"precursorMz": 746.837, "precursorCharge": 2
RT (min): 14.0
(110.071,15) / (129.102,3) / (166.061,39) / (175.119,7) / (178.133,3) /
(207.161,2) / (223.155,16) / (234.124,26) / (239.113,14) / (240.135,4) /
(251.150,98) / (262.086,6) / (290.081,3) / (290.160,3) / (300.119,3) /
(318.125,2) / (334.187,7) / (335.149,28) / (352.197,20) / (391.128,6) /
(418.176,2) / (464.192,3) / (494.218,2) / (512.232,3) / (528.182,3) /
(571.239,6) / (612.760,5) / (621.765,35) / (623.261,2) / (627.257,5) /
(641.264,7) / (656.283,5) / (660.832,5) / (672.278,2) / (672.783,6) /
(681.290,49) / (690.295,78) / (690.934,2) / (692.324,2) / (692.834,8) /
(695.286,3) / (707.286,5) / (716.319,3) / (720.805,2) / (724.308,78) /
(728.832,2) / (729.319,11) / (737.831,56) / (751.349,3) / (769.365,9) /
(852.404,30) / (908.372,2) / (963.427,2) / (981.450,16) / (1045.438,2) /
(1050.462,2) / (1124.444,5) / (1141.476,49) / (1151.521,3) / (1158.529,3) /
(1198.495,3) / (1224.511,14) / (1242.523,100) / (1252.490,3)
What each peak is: 110.071: Imm-H; 175.119: y1; 223.155: a2; 239.113: internal-HT; 251.150: b2; 262.086: internal-TC[+57.0215]; 290.081: internal-C[+57.0215]E; 318.125: y2-NH3; 334.187: b3-H2O; 335.149: y2; 352.197: b3; 391.128: internal-TC[+57.0215]E; 418.176: internal-C[+57.0215]EK; 464.192: y3; 494.218: b4-H2O; 512.232: b4; 571.239: y8²⁺; 612.760: y9-H2O²⁺; 621.765: y9²⁺; 623.261: b5-H2O; 627.257: y4; 641.264: b5; 681.290: y10-H2O²⁺; 690.295: y10²⁺; 707.286: y5-NH3; 724.308: y5; 737.831: precursor-H2O²⁺; 751.349: b6-H2O; 769.365: b6; 852.404: y6; 963.427: y7-H2O; 981.450: y7; 1124.444: y8-NH3; 1141.476: y8; 1158.529: b9; 1224.511: y9-H2O; 1242.523: y9
Candidate sequences:
1) IHTC[+57.0215]EKPYEC[+57.0215]R, 99%
PTMs: carbamidomethylation on C4 and carbamidomethylation on C10; Calculated mass: 1491.6599 Da; Share of listed intensity explained: 84%; Bond coverage: 10 of 10; Observed mass: 1491.659 Da

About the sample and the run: Sample conditions: run type: standard. Fragmentation = HCD. Sample: chemically synthesised peptides.